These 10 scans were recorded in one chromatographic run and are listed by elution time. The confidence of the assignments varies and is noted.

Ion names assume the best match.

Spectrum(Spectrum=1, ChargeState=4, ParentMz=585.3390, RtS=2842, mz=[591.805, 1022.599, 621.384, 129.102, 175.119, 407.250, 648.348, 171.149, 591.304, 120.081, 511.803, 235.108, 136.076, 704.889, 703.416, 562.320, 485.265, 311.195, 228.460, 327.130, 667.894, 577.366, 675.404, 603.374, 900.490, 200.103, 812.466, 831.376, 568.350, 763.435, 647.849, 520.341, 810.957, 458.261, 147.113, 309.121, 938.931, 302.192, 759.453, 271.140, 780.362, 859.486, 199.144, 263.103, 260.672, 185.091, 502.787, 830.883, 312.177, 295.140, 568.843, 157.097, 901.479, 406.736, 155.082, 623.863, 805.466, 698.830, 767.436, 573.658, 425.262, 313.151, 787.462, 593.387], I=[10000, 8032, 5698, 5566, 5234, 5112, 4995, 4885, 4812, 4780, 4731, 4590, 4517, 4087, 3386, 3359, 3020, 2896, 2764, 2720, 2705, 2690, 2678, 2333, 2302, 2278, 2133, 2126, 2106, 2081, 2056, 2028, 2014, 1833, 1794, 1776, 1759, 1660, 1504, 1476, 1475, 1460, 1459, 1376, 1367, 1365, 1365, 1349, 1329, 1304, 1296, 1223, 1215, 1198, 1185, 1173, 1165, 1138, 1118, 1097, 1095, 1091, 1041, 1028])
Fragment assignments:
157.097	internal-PS-CO
175.119	y1
185.091	internal-PS
200.103	internal-QA
260.672	b4²⁺
271.140	internal-QAA
295.140	internal-PSQ-H2O
302.192	b5-H2O²⁺
311.195	b5²⁺
312.177	y2
313.151	internal-PSQ
406.736	y6²⁺
407.250	b3
425.262	y3
458.261	b8-H2O²⁺
502.787	b9²⁺
511.803	y8²⁺
520.341	b4
562.320	y4
568.350	y9²⁺
593.387	a5
603.374	b5-H2O
621.384	b5
623.863	y10-NH3²⁺
667.894	y11²⁺
675.404	y5
703.416	y12²⁺
767.436	y13²⁺
787.462	b7-H2O
805.466	b7
810.957	y14²⁺
812.466	y6
859.486	y15²⁺
1022.599	y8
Peptide: RLHLTPSQAAQLPLHLHLHR
Est. probability: 0.99
Not ruled out: n/a
Monoisotopic mass: 2337.3294 Da
Mass error: -1.1 ppm
Protein match: Mitochondrial mRNA pseudouridine synthase RPUSD3 (RPUSD3, Q6P087)
Protein's organism: Homo sapiens

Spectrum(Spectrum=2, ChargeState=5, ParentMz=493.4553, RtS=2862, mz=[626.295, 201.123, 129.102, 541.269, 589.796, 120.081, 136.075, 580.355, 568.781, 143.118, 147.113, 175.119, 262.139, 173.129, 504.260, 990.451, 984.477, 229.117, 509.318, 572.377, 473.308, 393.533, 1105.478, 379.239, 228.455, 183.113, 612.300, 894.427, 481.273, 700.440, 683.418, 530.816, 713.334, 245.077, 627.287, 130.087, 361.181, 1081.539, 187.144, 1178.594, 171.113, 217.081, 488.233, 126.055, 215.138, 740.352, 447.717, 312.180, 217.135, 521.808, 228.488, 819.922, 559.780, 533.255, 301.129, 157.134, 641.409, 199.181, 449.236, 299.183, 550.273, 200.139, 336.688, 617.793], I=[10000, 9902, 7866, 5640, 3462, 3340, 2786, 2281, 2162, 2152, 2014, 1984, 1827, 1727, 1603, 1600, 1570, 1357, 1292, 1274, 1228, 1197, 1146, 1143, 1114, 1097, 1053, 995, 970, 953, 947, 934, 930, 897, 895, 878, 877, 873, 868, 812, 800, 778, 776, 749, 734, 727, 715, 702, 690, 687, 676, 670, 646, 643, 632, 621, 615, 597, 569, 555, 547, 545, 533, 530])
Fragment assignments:
120.081	F immonium
136.075	Y immonium
143.118	a2
171.113	b2
175.119	y1
312.180	y2
361.181	y8³⁺
393.533	y9³⁺
449.236	y3
541.269	y8²⁺
589.796	y9²⁺
612.300	y4
740.352	y5
984.477	y7
1081.539	y8
1178.594	y9
Peptide: LGLNQHYPSFKPPPFQYHHR
Est. probability: 0.90
Not ruled out: n/a
Monoisotopic mass: 2462.2396 Da
Mass error: +0.2 ppm
Protein match: PR domain zinc finger protein 2 (PRDM2, Q13029)
Protein's organism: Homo sapiens

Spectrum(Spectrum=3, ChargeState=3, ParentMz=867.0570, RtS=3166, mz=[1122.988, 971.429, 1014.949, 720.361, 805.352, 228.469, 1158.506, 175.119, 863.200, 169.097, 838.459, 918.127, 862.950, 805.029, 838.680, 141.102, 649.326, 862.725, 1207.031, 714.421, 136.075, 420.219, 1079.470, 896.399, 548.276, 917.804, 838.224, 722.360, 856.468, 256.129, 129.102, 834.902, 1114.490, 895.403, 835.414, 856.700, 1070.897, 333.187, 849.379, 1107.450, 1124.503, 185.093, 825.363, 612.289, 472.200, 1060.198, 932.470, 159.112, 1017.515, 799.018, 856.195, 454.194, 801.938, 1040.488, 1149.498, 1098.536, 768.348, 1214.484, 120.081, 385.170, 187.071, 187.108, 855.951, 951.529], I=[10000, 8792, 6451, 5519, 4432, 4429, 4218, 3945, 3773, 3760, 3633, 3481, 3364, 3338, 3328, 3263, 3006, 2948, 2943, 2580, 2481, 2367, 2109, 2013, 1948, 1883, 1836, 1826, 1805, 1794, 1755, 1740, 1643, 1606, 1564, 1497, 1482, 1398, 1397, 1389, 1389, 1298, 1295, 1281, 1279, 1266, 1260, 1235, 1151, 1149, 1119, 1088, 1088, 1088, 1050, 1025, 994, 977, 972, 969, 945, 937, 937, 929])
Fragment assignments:
120.081	F immonium
159.112	a2
169.097	b2-H2O
175.119	y1
187.108	b2
256.129	internal-SPA
385.170	internal-PASE
472.200	internal-PASES
612.289	y11²⁺
805.029	y22³⁺
849.379	y15²⁺
971.429	y17²⁺
1014.949	y18²⁺
1079.470	y19²⁺
1122.988	y20²⁺
1149.498	y21-H2O²⁺
1158.506	y21²⁺
1207.031	y22²⁺
Peptide: VSPASESPFSEEESREFNPSSSGR
Est. probability: 0.90
Not ruled out: n/a
Monoisotopic mass: 2598.1470 Da
Mass error: +0.8 ppm
Protein match: Syntabulin (SYBU, Q9NX95)
Protein's organism: Homo sapiens

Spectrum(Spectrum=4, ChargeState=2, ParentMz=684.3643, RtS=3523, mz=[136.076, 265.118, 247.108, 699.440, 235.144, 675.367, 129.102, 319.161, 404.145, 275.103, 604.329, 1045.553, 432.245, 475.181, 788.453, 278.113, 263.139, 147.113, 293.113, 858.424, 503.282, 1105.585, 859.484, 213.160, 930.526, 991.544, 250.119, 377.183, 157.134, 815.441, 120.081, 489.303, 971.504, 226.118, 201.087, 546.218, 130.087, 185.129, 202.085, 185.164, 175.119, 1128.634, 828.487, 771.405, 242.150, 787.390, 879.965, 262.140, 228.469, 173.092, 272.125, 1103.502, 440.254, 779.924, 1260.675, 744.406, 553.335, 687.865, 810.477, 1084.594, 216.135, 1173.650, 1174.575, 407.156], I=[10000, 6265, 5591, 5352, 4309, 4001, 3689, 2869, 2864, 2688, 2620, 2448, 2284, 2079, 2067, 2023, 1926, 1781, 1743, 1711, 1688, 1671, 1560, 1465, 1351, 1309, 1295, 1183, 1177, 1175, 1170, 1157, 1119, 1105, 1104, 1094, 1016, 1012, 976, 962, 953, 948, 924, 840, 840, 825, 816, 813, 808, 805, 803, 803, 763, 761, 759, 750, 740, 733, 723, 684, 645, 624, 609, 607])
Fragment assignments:
129.102	y1-H2O
130.087	y1-NH3
136.076	Y immonium
147.113	y1
235.144	a2
263.139	b2
377.183	b3
407.156	internal-NYE
440.254	internal-PLTQ
489.303	y4
553.335	internal-PLTQL
699.440	y6
810.477	y7-H2O
828.487	y7
991.544	y8
1105.585	y9
Peptide: VYNYEPLTQLK
Est. probability: 0.99
Not ruled out: n/a
Monoisotopic mass: 1366.7133 Da
Mass error: +0.6 ppm
Protein match: DNA helicase MCM8 (MCM8, Q9UJA3)
Protein's organism: Homo sapiens
Likely interfering peptide: EYEAALNSKDAALATALGDK [z=3] - y2 262.140, b2 293.113, y3 319.161, y4 432.245, y5 503.282, y6 604.329, y7 675.367, y8 788.453, y9 859.484, y10 930.526, y11 1045.553, y12 1173.650, y13 1260.675

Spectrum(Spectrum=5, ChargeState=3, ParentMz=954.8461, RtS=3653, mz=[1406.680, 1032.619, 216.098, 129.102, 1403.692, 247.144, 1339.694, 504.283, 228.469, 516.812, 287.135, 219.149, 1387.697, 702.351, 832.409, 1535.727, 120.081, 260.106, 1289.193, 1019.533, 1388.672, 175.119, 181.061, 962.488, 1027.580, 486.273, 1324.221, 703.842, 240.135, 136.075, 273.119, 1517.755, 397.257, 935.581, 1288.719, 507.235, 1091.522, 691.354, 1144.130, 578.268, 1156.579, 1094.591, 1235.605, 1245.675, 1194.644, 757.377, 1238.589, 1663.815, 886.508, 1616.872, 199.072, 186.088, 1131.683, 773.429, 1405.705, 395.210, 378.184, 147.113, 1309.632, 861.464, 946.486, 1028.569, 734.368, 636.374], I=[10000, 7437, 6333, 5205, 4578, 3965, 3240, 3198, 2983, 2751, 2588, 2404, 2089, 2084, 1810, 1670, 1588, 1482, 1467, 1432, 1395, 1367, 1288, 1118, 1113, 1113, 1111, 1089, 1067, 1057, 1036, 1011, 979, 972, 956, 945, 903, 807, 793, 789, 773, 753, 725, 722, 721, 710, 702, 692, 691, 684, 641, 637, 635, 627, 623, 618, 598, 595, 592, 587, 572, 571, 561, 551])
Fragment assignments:
129.102	y1-H2O
147.113	y1
199.072	b2-NH3
216.098	b2
287.135	b3
397.257	y3
516.812	y10²⁺
935.581	y9
1028.569	y19-NH3²⁺
1032.619	y10
1094.591	y20²⁺
1131.683	y11
1144.130	y21²⁺
1194.644	y22²⁺
1288.719	y24²⁺
1324.221	y25²⁺
Peptide: SQASTTVDINTQVEKEVPPGSAIIHIK
Est. probability: 0.90
Not ruled out: n/a
Monoisotopic mass: 2861.5135 Da
Mass error: +1.1 ppm
Protein match: Mediator of DNA damage checkpoint protein 1 (MDC1, Q14676)
Protein's organism: Homo sapiens

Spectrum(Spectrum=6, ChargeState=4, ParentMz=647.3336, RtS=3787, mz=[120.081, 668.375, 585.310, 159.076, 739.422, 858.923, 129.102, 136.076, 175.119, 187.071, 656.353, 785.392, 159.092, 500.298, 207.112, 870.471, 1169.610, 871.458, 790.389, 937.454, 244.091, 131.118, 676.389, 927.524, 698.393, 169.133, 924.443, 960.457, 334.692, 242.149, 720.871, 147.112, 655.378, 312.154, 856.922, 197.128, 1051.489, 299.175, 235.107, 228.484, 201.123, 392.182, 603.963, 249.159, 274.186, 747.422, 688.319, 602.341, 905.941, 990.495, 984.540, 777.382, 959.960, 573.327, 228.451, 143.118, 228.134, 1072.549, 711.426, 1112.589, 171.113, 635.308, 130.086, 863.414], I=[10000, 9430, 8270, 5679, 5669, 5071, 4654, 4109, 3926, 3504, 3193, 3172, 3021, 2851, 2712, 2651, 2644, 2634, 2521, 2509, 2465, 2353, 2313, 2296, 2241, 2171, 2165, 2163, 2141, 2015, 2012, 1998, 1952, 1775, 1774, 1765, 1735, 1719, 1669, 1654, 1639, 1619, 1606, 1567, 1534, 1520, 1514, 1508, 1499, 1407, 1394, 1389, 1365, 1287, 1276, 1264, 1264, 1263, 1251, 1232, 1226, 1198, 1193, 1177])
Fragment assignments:
120.081	F immonium
143.118	internal-GI-CO
159.076	internal-TG
159.092	W immonium
169.133	internal-VP-CO
171.113	internal-GI
175.119	y1
197.128	internal-VP
201.123	internal-VT
242.149	internal-GIA
299.175	b5²⁺
334.692	b6²⁺
500.298	b4
585.310	y5-NH3
602.341	y5
656.353	y11²⁺
668.375	b6
711.426	a7
720.871	y12²⁺
739.422	b7
785.392	y13²⁺
858.923	y14²⁺
870.471	b8
924.443	y15²⁺
959.960	y16²⁺
960.457	y16²⁺+i
Peptide: RPFVPAAMFEEHRDVTTGIAWR
Est. probability: 0.90
Not ruled out: n/a
Monoisotopic mass: 2585.2961 Da
Mass error: +3.5 ppm
Protein match: GATOR2 complex protein WDR24 (WDR24, Q96S15)
Protein's organism: Homo sapiens

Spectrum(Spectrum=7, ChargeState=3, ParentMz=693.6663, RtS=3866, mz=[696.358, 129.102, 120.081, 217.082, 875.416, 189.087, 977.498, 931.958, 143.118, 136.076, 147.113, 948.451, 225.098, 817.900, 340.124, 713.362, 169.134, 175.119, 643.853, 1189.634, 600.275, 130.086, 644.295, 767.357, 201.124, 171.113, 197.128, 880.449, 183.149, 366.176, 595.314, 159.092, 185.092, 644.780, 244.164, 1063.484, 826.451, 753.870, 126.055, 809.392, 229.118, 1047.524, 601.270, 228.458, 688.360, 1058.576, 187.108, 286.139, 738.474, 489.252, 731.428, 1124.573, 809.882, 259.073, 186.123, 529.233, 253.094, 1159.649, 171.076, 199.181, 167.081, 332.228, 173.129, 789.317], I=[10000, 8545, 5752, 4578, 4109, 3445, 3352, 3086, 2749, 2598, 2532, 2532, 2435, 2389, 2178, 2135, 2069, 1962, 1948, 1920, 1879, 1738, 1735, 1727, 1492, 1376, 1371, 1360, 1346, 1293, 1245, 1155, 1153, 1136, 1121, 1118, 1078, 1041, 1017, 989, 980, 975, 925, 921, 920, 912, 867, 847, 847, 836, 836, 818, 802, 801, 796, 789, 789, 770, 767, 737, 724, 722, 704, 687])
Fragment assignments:
120.081	F immonium
175.119	y1
189.087	a2
217.082	b2
696.358	y12²⁺
753.870	y13²⁺
809.392	y14-NH3²⁺
817.900	y14²⁺
875.416	y15²⁺
931.958	y16²⁺
Peptide: SEIDQDPMGRETFELVGR
Est. probability: 0.90
Not ruled out: n/a
Monoisotopic mass: 2077.9739 Da
Mass error: +1.5 ppm
Protein match: Zinc finger protein 189 (ZNF189, O75820)
Protein's organism: Homo sapiens

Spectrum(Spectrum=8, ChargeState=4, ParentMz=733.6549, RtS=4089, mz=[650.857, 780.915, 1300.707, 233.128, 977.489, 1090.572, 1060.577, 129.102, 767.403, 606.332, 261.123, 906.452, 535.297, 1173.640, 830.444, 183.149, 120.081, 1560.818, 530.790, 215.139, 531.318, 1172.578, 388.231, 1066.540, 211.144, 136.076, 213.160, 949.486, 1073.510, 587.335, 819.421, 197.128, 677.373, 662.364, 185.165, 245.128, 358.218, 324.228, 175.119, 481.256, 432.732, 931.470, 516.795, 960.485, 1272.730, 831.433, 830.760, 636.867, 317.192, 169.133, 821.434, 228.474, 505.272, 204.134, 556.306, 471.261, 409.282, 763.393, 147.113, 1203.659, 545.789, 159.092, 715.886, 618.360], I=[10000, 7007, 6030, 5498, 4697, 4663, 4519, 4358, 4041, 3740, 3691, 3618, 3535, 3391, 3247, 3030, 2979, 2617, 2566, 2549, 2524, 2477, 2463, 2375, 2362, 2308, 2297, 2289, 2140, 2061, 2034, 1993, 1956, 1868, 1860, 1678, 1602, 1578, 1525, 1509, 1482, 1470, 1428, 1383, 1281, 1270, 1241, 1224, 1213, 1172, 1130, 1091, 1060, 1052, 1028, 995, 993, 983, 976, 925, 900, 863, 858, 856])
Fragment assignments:
129.102	y1-H2O
136.076	Y immonium
147.113	y1
169.133	internal-PV-CO
183.149	internal-PI-CO
185.165	internal-VL-CO
197.128	internal-PV
204.134	y2
211.144	internal-PI
213.160	internal-VL
233.128	internal-PY-CO
261.123	internal-PY
324.228	internal-PIL
409.282	internal-PVLV
432.732	b9²⁺
471.261	internal-PYPI
481.256	b10²⁺
505.272	internal-PGGPPV
530.790	b11²⁺
545.789	y11²⁺
556.306	b5
587.335	b12²⁺
636.867	b13²⁺
650.857	y13²⁺
767.403	b8
780.915	y15²⁺
819.421	y8
830.444	y16²⁺
906.452	y9
977.489	y10
1060.577	b11
1090.572	y11
1203.659	y12
1272.730	b13
1300.707	y13
1560.818	y15
Peptide: IKAENPGGPPVLVVPYPILASGETAKEGK
Est. probability: 0.90
Not ruled out: n/a
Monoisotopic mass: 2930.6117 Da
Mass error: -7.2 ppm
Protein match: Zinc finger protein 362 (ZNF362, Q5T0B9)
Protein's organism: Homo sapiens

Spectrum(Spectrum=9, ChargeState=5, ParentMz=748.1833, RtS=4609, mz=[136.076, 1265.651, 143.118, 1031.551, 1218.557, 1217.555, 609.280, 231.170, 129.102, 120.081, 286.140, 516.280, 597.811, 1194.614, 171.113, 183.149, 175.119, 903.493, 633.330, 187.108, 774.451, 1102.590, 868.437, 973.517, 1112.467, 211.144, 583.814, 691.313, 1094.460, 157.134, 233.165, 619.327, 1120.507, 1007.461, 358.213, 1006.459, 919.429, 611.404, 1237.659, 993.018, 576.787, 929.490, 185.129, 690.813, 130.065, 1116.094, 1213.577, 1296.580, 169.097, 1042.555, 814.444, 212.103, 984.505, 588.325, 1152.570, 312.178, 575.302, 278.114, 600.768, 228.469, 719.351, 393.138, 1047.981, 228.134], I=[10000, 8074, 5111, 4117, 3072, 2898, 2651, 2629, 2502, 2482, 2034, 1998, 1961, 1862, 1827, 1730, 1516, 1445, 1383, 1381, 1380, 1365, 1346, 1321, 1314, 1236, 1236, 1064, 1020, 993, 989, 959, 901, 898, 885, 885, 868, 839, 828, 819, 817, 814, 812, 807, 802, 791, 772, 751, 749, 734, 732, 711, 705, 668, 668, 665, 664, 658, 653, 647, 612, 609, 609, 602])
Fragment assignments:
120.081	F immonium
129.102	y1-H2O
136.076	Y immonium
358.213	internal-PLF
814.444	y22³⁺
973.517	y10
984.505	y18-NH3²⁺
993.018	y18²⁺
1042.555	y19²⁺
1094.460	b9-H2O
1112.467	b9
1116.094	y20²⁺
1296.580	b11
Peptide: SDLFFHDYSIAPLFVQENYIHVKPVAAGGDMKK
Est. probability: 0.60
Not ruled out: n/a
Likely interfering peptide: GLDVEDVKFVINYDYPNSSEDYIHR [z=4] - b2 171.113, y1 175.119, b3 286.140, y2 312.178, y4 588.325, y7 919.429, y8 1006.459, y9 1120.507, y10 1217.555

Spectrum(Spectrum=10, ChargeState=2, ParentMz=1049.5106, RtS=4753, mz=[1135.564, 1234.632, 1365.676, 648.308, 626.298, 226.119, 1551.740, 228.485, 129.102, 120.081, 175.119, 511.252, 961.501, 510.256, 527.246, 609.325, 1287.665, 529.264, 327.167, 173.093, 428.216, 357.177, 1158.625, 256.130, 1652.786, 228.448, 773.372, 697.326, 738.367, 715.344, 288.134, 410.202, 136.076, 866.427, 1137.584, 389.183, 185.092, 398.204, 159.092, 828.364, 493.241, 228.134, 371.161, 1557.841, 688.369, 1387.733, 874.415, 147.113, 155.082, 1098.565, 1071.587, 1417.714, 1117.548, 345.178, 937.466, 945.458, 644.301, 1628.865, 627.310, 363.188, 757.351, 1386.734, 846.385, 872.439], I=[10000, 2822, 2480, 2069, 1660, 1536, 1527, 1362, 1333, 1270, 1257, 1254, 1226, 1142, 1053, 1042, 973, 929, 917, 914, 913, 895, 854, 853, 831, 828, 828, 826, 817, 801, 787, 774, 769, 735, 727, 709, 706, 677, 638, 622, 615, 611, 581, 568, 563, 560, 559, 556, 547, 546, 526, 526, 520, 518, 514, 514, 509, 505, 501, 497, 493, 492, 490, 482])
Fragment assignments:
120.081	F immonium
129.102	y1-H2O
147.113	y1
155.082	b2-H2O
159.092	W immonium
173.093	b2
226.119	b3-H2O
288.134	internal-TW
327.167	b4-H2O
345.178	b4
357.177	internal-QEV
363.188	y3
389.183	internal-TTW
398.204	internal-PTAQ
428.216	b5-H2O
510.256	y4
527.246	internal-PTAQE
529.264	b6-H2O
609.325	y5
715.344	b7-H2O
738.367	y6
846.385	b8-H2O
866.427	y7
937.466	y8
945.458	b9-H2O
1117.548	y10-H2O
1135.564	y10
1234.632	y11
1365.676	y12
1551.740	y13
Peptide: ATATTTWMVPTAQEVFSEK
Est. probability: 0.99
Not ruled out: n/a
Monoisotopic mass: 2097.0089 Da
Mass error: -1.1 ppm
Protein match: Isoform 2 of Lethal(3)malignant brain tumor-like protein 3 (L3MBTL3, Q96JM7-2)
Protein's organism: Homo sapiens

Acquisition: The sample originates from Homo sapiens. Sample conditions: strain: HEK-293T; material: nuclear extract; extract: mNeonGreen-Trap immunoprecipitation. Enzyme used for proteolysis: trypsin. Mass spectrometer: Orbitrap Exploris 480. Fragmentation method: HCD.